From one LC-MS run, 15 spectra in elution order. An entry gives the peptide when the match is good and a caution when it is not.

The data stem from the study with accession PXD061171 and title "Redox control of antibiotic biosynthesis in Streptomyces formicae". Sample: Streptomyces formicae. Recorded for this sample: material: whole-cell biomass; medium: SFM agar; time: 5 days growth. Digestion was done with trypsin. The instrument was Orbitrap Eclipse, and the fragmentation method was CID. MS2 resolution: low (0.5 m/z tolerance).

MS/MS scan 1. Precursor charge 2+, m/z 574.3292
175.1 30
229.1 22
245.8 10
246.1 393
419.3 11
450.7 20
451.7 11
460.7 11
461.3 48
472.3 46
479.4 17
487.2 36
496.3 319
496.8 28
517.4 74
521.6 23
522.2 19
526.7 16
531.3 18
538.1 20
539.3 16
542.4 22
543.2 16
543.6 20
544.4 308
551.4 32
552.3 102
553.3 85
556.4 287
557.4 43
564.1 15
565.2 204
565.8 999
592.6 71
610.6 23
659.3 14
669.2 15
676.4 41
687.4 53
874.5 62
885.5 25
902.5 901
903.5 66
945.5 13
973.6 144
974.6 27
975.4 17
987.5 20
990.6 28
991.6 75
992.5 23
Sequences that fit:
1) (tmtpro)-RTNPEAR (confidence 35%)
Annotated peaks:
175.1	y1
229.1	y2-NH3
246.1	y2
461.3	b1
472.3	y4
544.4	b2-H2O
565.8	prec-H2O^2
676.4	b3
687.4	y6
874.5	a5
885.5	b5-NH3
902.5	b5
903.5	b5 13C
973.6	b6
974.6	b6 13C

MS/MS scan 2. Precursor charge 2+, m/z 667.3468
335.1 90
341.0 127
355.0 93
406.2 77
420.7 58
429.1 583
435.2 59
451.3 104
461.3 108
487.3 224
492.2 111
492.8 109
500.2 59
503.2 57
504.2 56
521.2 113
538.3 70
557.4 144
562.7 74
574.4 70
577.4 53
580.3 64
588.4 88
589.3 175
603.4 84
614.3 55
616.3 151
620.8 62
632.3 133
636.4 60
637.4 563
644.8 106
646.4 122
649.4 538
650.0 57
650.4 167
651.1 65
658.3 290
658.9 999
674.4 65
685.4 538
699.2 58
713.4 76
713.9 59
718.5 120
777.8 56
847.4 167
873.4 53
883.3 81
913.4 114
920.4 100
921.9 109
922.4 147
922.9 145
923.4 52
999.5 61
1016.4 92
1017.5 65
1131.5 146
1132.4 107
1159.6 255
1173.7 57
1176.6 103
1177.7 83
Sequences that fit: unknown

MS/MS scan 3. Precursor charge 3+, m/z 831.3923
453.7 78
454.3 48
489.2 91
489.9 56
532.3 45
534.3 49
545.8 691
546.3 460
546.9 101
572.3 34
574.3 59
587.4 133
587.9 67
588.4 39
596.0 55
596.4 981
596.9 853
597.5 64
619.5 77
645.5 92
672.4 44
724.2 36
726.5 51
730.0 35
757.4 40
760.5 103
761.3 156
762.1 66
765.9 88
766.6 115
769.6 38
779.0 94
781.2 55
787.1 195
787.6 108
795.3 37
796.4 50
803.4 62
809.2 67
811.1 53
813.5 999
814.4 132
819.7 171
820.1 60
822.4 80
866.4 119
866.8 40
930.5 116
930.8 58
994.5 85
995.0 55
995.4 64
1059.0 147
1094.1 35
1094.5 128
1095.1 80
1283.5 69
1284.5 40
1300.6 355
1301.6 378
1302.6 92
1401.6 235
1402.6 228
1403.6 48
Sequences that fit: unknown

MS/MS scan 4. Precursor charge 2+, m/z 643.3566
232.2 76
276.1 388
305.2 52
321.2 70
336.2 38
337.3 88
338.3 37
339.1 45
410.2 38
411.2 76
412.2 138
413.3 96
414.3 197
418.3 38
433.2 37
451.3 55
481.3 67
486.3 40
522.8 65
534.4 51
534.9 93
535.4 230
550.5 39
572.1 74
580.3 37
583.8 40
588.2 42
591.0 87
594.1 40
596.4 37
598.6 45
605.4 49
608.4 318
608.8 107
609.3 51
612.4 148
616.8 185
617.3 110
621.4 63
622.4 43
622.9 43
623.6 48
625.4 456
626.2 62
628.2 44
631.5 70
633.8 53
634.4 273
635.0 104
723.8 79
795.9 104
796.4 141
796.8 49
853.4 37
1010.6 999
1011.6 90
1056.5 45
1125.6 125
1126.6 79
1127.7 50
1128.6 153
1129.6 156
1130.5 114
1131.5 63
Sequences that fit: unassigned

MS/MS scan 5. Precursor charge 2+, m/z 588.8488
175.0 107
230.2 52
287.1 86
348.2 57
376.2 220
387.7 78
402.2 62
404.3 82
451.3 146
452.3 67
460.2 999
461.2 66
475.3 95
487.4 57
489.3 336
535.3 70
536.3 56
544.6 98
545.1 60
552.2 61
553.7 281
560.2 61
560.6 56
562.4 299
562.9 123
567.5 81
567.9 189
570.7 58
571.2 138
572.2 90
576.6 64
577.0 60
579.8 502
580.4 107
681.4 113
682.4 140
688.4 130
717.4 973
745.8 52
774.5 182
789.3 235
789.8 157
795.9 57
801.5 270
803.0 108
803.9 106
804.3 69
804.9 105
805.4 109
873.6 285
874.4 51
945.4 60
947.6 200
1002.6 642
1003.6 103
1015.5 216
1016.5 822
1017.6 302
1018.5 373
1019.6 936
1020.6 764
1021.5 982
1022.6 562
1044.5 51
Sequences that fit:
1) (tmtpro)-ALVEGVER (confidence 85%)
Annotated peaks:
175.0	y1
287.1	y2-NH3
348.2	a1
376.2	b1
460.2	y4
461.2	y4 13C
489.3	b2
571.2	y5-H2O
579.8	prec-H2O^2
688.4	y6
717.4	b4
774.5	b5
801.5	y7
873.6	b6
874.4	b6 13C
1002.6	b7
1003.6	b7 13C

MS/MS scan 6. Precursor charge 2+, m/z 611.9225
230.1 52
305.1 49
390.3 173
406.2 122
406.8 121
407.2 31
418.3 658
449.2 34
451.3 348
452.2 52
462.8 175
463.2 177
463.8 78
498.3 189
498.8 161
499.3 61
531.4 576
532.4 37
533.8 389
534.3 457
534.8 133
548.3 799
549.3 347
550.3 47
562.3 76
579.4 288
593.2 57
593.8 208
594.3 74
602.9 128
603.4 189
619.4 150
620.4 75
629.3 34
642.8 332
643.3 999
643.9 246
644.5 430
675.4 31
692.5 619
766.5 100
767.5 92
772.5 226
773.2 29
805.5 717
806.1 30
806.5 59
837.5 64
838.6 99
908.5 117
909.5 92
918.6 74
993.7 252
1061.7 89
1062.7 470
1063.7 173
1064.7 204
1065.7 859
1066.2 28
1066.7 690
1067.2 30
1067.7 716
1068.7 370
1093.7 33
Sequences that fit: unidentified

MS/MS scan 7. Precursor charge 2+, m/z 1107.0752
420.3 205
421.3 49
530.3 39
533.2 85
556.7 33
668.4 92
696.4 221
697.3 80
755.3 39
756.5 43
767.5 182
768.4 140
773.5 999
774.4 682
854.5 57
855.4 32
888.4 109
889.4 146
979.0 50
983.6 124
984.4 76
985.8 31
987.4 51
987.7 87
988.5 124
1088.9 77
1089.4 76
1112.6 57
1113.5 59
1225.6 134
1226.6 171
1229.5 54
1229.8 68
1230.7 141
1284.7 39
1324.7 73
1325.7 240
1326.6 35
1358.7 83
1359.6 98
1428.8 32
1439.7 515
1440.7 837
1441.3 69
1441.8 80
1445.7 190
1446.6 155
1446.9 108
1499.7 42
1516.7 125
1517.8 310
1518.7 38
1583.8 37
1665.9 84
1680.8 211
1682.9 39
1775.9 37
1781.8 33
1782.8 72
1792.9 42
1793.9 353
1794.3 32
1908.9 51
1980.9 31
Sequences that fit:
1) (tmtpro)-DLYASEEIVDGSVVGQAR selected as M+1 (confidence 90%)
Annotated peaks:
420.3	b1
421.3	b1 13C
530.3	y5
533.2	b2
668.4	a3
696.4	b3
697.3	b3 13C
755.3	y8-H2O
756.5	y8-NH3
767.5	b4
773.5	y8
854.5	b5
855.4	b5 13C
888.4	y9
983.6	b6
984.4	b6 13C
987.7	y10
1112.6	b7
1225.6	b8
1229.8	y12
1324.7	b9
1358.7	y13
1428.8	y14-NH3
1439.7	b10
1445.7	y14
1446.6	y14 13C
1499.7	y15-NH3
1516.7	y15
1583.8	b12
1665.9	b13-NH3
1682.9	b13
1775.9	y17-NH3
1781.8	b14
1792.9	y17

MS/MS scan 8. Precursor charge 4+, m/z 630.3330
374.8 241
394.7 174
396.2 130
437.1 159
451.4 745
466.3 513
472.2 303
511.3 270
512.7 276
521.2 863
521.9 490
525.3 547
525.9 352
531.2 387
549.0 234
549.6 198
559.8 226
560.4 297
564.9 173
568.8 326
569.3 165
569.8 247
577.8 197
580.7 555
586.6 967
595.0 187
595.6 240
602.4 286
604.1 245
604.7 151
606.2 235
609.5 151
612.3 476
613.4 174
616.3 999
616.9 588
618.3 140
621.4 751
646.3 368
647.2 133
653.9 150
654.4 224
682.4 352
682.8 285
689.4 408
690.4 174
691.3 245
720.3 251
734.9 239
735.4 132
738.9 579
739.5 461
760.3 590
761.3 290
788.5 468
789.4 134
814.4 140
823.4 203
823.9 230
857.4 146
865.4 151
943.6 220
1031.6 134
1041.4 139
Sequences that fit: unassigned

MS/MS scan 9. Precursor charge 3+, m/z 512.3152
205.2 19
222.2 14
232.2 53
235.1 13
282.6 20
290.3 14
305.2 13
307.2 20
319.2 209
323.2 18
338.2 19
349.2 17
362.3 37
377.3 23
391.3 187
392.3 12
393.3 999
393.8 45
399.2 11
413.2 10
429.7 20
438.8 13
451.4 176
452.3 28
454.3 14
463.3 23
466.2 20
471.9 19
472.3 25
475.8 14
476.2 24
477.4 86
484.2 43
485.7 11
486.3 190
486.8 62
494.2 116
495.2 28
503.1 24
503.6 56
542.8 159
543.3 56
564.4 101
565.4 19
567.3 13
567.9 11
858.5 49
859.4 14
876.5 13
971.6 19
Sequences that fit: no confident match

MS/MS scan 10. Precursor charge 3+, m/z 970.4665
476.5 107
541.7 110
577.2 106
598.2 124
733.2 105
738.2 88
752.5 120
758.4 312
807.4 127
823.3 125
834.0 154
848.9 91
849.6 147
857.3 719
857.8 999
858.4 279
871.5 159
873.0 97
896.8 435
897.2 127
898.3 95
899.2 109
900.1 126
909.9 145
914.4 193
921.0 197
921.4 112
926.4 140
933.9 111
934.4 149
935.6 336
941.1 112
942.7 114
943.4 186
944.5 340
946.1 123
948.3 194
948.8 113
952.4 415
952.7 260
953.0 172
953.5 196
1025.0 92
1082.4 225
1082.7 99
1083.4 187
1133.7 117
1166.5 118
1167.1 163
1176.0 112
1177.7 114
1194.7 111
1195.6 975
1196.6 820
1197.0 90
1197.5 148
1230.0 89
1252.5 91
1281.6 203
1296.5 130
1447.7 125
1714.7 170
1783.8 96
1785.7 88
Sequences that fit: no confident match

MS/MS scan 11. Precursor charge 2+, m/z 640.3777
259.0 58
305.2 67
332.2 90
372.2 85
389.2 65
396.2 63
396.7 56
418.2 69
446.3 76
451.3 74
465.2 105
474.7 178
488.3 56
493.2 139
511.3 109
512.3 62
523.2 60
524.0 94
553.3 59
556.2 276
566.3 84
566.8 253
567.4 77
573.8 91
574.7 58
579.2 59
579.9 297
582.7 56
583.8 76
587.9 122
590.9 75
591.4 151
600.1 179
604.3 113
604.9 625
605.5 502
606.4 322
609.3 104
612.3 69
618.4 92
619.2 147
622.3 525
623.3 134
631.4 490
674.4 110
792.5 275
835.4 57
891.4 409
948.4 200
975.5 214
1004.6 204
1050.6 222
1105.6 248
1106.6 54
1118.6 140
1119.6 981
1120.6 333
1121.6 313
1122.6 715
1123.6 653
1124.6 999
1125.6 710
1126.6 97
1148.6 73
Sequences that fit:
1) (tmtpro)-PGFWVLTR (confidence 85%)
Annotated peaks:
372.2	y3-NH3
389.2	y3
488.3	y4
631.4	prec-H2O^2
674.4	y5
792.5	b4
891.4	b5
1004.6	b6
1105.6	b7
1106.6	b7 13C

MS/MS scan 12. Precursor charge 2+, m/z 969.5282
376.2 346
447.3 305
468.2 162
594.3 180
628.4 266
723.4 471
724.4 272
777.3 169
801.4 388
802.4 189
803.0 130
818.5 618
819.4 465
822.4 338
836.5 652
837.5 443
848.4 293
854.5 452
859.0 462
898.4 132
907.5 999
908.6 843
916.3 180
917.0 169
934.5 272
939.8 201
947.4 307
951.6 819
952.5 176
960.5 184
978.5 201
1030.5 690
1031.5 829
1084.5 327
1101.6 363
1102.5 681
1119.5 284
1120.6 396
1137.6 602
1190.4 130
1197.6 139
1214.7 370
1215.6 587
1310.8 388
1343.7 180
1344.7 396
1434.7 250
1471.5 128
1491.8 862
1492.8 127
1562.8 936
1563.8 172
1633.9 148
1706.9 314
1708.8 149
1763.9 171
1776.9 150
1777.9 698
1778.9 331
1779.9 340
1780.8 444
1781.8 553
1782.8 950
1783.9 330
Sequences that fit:
1) (tmtpro)-AAFELAPDLTMQAVR selected as M+1 (confidence 90%)
Annotated peaks:
376.2	b1
447.3	b2
594.3	b3
723.4	b4
724.4	b4 13C
818.5	y7
836.5	b5
837.5	b5 13C
907.5	b6
1030.5	y9
1101.6	y10
1119.5	b8
1197.6	y11-NH3
1214.7	y11
1343.7	y12

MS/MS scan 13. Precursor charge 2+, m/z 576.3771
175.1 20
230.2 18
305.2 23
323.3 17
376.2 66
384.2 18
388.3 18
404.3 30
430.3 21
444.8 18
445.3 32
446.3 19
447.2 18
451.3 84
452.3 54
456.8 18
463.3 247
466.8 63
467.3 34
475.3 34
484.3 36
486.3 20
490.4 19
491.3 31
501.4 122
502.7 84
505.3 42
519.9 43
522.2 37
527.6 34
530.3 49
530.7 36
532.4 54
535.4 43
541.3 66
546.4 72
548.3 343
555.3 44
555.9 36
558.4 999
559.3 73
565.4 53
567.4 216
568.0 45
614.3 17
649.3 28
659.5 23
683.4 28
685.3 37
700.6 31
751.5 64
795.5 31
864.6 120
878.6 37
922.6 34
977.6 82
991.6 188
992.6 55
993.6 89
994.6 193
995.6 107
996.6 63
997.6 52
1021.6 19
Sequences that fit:
1) (tmtpro)-FLSVLLR (confidence 60%)
Annotated peaks:
175.1	y1
452.3	b1
548.3	b2-NH3
565.4	b2
567.4	prec-H2O^2
683.4	y6-NH3
700.6	y6
751.5	b4
864.6	b5
977.6	b6

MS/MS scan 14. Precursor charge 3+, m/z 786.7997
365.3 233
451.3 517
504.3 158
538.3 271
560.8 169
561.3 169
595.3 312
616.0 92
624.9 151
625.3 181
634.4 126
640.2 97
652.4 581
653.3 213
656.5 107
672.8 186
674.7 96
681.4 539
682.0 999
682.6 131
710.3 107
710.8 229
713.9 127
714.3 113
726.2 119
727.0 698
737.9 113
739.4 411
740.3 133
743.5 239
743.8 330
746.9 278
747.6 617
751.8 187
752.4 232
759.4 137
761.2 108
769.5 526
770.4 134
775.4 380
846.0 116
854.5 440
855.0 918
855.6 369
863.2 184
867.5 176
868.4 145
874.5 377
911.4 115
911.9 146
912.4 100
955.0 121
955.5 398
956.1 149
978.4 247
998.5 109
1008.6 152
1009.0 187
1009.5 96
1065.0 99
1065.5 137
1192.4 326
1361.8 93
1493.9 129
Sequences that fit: unknown

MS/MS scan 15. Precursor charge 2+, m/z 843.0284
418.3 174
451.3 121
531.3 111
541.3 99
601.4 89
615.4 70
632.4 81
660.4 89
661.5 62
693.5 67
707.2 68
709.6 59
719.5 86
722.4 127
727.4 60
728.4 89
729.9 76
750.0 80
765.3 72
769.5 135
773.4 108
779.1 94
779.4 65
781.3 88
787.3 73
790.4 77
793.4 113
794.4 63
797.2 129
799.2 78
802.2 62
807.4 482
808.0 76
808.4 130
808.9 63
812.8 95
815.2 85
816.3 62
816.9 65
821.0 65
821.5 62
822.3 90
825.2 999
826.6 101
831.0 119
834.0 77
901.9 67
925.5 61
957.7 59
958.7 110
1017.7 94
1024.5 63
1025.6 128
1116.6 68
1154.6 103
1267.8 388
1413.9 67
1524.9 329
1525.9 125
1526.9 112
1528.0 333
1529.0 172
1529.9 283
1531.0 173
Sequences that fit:
1) (tmtpro)-LIERLVTAPRGR (confidence 60%)
Annotated peaks:
418.3	b1
531.3	b2
632.4	a3
660.4	b3
727.4	b10^2
834.0	prec-H2O^2
1025.6	y9
1154.6	y10
1267.8	y11